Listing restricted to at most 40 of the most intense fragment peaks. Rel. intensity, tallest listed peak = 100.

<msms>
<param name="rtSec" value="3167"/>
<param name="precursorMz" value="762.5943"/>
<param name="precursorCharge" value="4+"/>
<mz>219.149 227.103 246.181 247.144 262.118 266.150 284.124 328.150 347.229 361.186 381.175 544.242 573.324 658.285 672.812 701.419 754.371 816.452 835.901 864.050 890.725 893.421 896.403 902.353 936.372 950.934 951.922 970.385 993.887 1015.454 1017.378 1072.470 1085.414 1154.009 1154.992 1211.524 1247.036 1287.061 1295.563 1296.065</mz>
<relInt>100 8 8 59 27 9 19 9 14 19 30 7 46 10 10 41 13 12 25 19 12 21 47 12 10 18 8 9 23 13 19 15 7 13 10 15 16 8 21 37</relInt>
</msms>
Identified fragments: 246.181 (y2), 347.229 (y3), 573.324 (y5), 701.419 (y6), 816.452 (y7), 754.371 (y12++), 835.901 (y13++), 893.421 (y14++), 950.934 (y15++), 1015.454 (y16++), 1072.470 (y17++), 1154.009 (y18++), 1211.524 (y19++), 1247.036 (y20++), 1295.563 (y21++), 864.050 (y21+++), 896.403 (y22+++), 247.144 (b2), 361.186 (b3), 1287.061 (y21-NH3++), 219.149 (a2), 227.103 (int. PE), 262.118 (int. FN), 266.150 (int. PPA), 284.124 (int. PAD), 328.150 (int. PET), 381.175 (int. PPAD), 544.242 (int. PPADY), 658.285 (int. PPADYN), 1296.065 (y21++ M+1)
Proposed peptide: VFNPPADYNEDDYYQREDDKPETVK
Certainty: confident, 99%
Alternative assignments: -
Mods: none
Calculated monoisotopic mass: 3046.3468 Da
Error: +0.4 ppm
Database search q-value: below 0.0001
Protein match: Adenylate kinase (adk, Q8DS33)
Protein positions: 141-165
Taxon: Streptococcus mutans
Measured neutral mass: 3046.348 Da

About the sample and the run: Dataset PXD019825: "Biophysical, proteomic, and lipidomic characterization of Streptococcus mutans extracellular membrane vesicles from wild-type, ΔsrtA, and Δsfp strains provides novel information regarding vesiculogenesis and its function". The origin of the sample is Streptococcus mutans serotype C. Experimental condition: material: cytoplasmic membrane; medium: Terleckyj defined medium; genotype: srtA deletion. Enzyme used for proteolysis: trypsin. Acquisition instrument: Q Exactive HF.